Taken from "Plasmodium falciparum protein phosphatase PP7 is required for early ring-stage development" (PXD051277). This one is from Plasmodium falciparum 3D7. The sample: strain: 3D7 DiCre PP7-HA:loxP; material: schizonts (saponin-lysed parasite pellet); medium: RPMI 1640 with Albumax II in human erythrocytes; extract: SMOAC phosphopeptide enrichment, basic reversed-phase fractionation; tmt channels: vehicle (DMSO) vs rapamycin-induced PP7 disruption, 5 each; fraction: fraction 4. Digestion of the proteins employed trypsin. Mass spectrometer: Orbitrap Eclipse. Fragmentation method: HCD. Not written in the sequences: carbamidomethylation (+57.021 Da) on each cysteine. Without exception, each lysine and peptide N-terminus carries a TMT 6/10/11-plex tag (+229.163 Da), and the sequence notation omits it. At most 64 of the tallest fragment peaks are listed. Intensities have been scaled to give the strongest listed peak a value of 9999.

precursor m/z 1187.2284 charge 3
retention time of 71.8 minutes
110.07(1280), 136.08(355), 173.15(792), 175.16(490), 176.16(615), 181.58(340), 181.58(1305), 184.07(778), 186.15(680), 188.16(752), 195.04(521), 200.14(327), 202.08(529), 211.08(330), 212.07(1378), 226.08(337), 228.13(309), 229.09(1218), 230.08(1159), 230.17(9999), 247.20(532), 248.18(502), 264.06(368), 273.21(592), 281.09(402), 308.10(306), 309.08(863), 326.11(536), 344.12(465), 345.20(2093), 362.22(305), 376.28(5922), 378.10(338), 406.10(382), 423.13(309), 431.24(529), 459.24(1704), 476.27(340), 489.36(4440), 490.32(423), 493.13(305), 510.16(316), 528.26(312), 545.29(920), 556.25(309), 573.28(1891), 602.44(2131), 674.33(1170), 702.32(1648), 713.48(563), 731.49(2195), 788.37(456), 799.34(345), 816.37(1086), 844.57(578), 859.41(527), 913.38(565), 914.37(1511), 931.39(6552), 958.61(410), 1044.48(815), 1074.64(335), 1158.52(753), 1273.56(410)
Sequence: DNNENDINNTNNNNNNSNNNDNIEILK, 99%
Calculated mass: 3558.6573 Da; Intensity explained: 75%; Backbone bonds with an ion: 14 of 26; Source protein: Protein transport protein USE1, putative (PF3D7_0710800, Q8IBY2); Location: 214-240; Protein's organism: Plasmodium falciparum; Measured neutral mass: 3558.663 Da; Residues the ladder does not order: N9-D21
Annotation: 184.07 is internal NS-H2O | 200.14 is internal IN-CO | 202.08 is internal NS | 228.13 is internal IN | 229.09 is internal NN | 230.08 is internal ND | 230.17 is whole tag | 344.12 is internal NND | 345.20 is b1 | 376.28 is y1 | 431.24 is a2 | 459.24 is b2 | 489.36 is y2 | 545.29 is a3 | 556.25 is b3-NH3 | 573.28 is b3 | 602.44 is y3 | 674.33 is a4 | 702.32 is b4 | 713.48 is y4-H2O | 731.49 is y4 | 788.37 is a5 | 799.34 is b5-NH3 | 816.37 is b5 | 844.57 is y5 | 913.38 is b6-H2O | 914.37 is b6-NH3 | 931.39 is b6 | 958.61 is y6 | 1044.48 is b7 | 1158.52 is b8